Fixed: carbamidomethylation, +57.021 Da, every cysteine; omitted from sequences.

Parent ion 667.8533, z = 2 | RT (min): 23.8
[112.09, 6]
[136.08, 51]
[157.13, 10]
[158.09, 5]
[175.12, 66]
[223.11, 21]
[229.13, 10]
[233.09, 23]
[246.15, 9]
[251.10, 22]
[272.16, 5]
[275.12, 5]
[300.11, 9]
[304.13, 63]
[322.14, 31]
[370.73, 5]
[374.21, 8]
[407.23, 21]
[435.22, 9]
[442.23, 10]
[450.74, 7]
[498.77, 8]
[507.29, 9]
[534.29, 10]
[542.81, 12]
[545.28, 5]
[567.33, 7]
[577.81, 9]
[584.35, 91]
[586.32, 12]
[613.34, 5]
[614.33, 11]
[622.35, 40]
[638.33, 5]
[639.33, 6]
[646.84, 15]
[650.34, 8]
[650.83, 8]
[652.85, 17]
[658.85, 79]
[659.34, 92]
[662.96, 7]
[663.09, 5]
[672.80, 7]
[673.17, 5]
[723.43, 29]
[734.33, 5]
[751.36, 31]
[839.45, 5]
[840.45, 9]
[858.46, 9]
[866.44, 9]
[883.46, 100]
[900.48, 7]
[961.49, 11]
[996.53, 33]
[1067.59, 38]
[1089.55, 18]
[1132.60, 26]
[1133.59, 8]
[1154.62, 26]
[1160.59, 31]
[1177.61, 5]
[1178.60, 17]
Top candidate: YSAICRPLQAR
Certainty: 99%
Lower-ranked matches: none
Mods: only the fixed ones | Calculated monoisotopic mass: 1333.6925 Da | Share of listed intensity explained: 82% | Cleavages seen: 9 of 10 | Stretches of unproven order: P7-L8
Ion assignments:
mz,ion
112.09,imm. R-17
136.08,imm. Y
158.09,y1-17
175.12,y1
223.11,a2
229.13,y2-17
233.09,b2-18
246.15,y2
251.10,b2
272.16,internal SAI
304.13,b3-18
322.14,b3
370.73,y6(2+)
374.21,y3
407.23,a4
435.22,b4
442.23,y7-17(2+)
450.74,y7(2+)
498.77,y8-17(2+)
507.29,y8(2+)
534.29,y9-17(2+)
542.81,y9(2+)
545.28,b9(2+)
567.33,y5-17
577.81,y10-17(2+)
584.35,y5
586.32,y10(2+)
658.85,p-18(2+)
659.34,p-17(2+)
723.43,y6-17
734.33,b6-17
751.36,b6
883.46,y7-17
900.48,y7
961.49,b8
996.53,y8-17
1067.59,y9-17
1089.55,b9
1132.60,a10
1154.62,y10-17
1160.59,b10

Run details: Conditions of this sample: run type: standard. The method of fragmentation was HCD. The peptides are synthetic standards.